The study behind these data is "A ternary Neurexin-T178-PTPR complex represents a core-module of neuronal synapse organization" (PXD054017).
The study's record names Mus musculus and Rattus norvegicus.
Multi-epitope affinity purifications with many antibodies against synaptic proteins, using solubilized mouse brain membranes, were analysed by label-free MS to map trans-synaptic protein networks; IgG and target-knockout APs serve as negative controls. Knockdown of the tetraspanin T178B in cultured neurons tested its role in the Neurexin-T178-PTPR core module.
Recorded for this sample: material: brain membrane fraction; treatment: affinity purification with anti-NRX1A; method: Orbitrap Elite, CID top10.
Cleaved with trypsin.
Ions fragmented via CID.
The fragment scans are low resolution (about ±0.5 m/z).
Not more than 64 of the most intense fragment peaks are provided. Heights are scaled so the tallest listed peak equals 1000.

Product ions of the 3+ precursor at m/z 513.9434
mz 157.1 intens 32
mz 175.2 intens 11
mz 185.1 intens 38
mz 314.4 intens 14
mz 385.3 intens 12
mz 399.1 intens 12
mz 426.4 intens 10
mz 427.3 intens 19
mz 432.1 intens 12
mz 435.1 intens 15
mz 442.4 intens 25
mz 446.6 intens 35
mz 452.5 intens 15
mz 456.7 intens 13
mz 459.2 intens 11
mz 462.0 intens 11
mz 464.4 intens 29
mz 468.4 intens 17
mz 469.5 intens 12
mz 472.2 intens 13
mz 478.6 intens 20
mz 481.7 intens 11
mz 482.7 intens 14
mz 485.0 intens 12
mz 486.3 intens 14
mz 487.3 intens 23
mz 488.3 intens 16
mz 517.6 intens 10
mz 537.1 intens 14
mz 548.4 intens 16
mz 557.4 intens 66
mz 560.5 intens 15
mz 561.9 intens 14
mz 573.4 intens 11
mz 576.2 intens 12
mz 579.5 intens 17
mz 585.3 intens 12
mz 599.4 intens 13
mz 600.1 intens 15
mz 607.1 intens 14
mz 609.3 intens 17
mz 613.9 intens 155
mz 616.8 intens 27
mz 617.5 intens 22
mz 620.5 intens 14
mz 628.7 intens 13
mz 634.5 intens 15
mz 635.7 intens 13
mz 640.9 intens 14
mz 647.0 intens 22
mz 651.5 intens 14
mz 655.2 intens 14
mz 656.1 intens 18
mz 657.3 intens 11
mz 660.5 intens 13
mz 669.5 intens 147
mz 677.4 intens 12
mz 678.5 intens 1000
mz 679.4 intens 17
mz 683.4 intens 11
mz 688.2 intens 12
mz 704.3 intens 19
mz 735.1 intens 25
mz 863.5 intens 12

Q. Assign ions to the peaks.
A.
mz,ion
678.5,y11++
613.9,y10++
669.5,y11-H2O++
557.4,y9++
185.1,b2
157.1,a2
735.1,y12++

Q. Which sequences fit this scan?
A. ALELLHSC(cam)VQELK 99%